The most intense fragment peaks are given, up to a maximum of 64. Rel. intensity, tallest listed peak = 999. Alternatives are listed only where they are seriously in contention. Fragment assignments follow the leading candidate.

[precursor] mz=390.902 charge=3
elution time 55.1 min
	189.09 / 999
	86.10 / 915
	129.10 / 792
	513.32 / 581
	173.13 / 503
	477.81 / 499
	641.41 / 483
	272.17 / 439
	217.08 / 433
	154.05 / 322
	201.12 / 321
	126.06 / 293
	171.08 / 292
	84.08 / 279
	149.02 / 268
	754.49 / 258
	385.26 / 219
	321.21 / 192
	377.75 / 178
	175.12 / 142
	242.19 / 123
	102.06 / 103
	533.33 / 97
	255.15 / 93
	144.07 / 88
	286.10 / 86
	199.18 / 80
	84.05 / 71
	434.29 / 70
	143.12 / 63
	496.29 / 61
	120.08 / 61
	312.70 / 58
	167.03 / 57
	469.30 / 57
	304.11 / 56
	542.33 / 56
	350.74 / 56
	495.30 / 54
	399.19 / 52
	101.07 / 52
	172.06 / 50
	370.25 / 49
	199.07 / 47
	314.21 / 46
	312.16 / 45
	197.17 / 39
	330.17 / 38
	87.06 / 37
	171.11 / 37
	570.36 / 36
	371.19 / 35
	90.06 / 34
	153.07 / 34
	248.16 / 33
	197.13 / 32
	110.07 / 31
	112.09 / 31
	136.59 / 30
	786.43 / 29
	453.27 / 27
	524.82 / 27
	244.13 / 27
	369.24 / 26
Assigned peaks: 175.12 (y1), 272.17 (y2), 136.59 (y2 2+), 385.26 (y3), 513.32 (y4), 641.41 (y5), 321.21 (y5 2+), 754.49 (y6), 377.75 (y6 2+), 434.29 (y7 2+), 477.81 (y8 2+), 542.33 (y9 2+), 217.08 (b2), 304.11 (b3), 786.43 (b7), 255.15 (y2-NH3), 495.30 (y4-H2O), 496.29 (y4-NH3), 312.70 (y5-NH3 2+), 369.24 (y6-NH3 2+), 469.30 (y8-NH3 2+), 533.33 (y9-H2O 2+), 199.07 (b2-H2O), 286.10 (b3-H2O), 399.19 (b4-H2O), 189.09 (a2), 173.13 (int. SL-CO), 201.12 (int. SL), 242.19 (int. IK), 312.16 (int. ESL-H2O), 314.21 (int. SLI), 330.17 (int. ESL), 370.25 (int. IKQ), 84.05 (E-H2O immonium), 84.08 (K-NH3 immonium), 86.10 (L/I immonium), 101.07 (Q immonium), 102.06 (E immonium), 112.09 (R-NH3 immonium)
Peptide: SESLIKQIPR
ID confidence: secure, 99%
Molecular formula: C51H91N15O16
Theoretical neutral mass: 1169.6768 Da
Matched intensity: 73%
From protein: Large ribosomal subunit protein uL1 (RPL10A, P62906)
Protein positions: 113-122
Organism: Homo sapiens

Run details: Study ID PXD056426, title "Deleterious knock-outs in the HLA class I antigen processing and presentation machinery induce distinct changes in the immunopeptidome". The biological material was derived from Homo sapiens. The study examines how knocking out single genes of the HLA class I antigen processing and presentation machinery (B2M, TAP1, TAP2, TAPBP, IRF2, PDIA3, ERAP1, GANAB, SPPL3, CANX, CALR) in isogenic HAP1 cells changes the presented immunopeptidome compared with wild type cells. Three biological replicates per clone were immunoprecipitated for HLA-I peptides and measured by DDA and DIA, alongside shotgun proteomics. The sample: strain: HAP1; material: cultured cells; extract: HLA class I immunopeptides (W6/32 immunoprecipitation). A protease was not used on the sample before the peptides were measured. The measurements used Q Exactive HF as the mass spectrometer and HCD for fragmentation.